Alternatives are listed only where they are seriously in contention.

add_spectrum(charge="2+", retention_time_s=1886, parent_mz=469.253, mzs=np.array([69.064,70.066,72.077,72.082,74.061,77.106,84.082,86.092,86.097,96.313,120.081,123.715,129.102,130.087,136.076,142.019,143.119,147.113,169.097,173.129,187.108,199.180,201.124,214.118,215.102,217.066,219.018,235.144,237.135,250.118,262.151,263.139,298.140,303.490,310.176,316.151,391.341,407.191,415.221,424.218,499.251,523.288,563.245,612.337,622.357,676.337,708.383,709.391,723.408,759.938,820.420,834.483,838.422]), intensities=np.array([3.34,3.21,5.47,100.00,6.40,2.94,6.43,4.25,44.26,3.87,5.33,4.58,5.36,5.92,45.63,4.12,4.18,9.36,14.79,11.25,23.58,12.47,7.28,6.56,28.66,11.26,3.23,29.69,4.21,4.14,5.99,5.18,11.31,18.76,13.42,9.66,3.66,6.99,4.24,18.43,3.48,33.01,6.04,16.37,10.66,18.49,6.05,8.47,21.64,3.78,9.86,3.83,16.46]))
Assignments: y1 = 147.11, y2 = 310.18, y3 = 424.22, y4 = 523.29, y4++ = 262.15, y5 = 622.36, y6 = 723.41, y7 = 838.42, b2 = 215.10, b3 = 316.15, b4 = 415.22, y1-H2O = 129.10, y1-NH3 = 130.09, y3-NH3 = 407.19, y7-H2O = 820.42, b3-H2O = 298.14, a2 = 187.11, internal-TV-CO = 173.13, internal-TV = 201.12, internal-VN = 214.12, imm. V = 72.08, imm. T = 74.06, imm. K-NH3 = 84.08, imm. Y = 136.08
ID: VDTVVNYK
Confidence: 0.99
Close rivals: -
Modified residues: none
Elemental formula: C42H68N10O14
Share of listed intensity explained: 62%
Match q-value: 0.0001
Measured neutral mass: 936.491 Da
Stretches of unproven order: none

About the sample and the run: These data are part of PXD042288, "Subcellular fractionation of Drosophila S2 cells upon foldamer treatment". Material from Drosophila melanogaster was analysed. The sample: material: cultured cells; medium: Schneider's Drosophila medium; time: 48 h. The peptides result from digestion with trypsin. Acquisition details: instrument Q Exactive HF, fragmentation HCD.